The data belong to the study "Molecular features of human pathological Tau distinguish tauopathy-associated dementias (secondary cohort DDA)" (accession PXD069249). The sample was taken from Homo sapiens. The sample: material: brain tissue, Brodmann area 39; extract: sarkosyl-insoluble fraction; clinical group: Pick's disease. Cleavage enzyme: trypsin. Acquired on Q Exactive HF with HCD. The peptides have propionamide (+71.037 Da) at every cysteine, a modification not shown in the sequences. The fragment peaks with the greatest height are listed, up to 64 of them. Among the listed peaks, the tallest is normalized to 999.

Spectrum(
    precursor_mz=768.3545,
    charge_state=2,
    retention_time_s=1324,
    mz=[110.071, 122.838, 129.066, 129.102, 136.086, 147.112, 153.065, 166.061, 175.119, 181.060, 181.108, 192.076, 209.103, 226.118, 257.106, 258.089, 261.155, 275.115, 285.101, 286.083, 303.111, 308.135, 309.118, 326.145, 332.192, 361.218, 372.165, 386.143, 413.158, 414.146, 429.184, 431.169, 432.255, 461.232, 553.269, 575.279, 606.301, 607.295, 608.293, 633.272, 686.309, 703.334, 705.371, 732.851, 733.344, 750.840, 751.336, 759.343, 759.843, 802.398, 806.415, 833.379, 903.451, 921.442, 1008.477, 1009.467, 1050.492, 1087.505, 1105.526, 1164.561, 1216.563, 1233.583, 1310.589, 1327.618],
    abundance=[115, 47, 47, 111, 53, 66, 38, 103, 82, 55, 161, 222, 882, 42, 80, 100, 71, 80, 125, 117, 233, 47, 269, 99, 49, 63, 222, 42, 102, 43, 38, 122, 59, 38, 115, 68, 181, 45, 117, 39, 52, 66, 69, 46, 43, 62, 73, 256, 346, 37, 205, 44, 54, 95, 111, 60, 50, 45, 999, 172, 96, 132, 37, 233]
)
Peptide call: QCQPSDTVCASVR (0.99)
Monoisotopic mass: 1534.6868 Da
Mass error: +5.0 ppm
Intensity explained: 48%
Bond coverage: 10 of 12
Species: Homo sapiens
Peak labels: y1+ (175.119), int. QP (226.118), a2+ (275.115), b2-H2O+ (285.101), b2-NH3+ (286.083), b2+ (303.111), y3+ (361.218), b3-H2O+ (413.158), b3-NH3+ (414.146), b3+ (431.169), y4+ (432.255), y10++ (553.269), y5+ (606.301), y11-H2O++ (608.293), y6+ (705.371), parent-H2O++ (759.343), parent-H2O++ iso1 (759.843), y7+ (806.415), y8+ (921.442), y9+ (1008.477), y10+ (1105.526), y11-NH3+ (1216.563), y11+ (1233.583)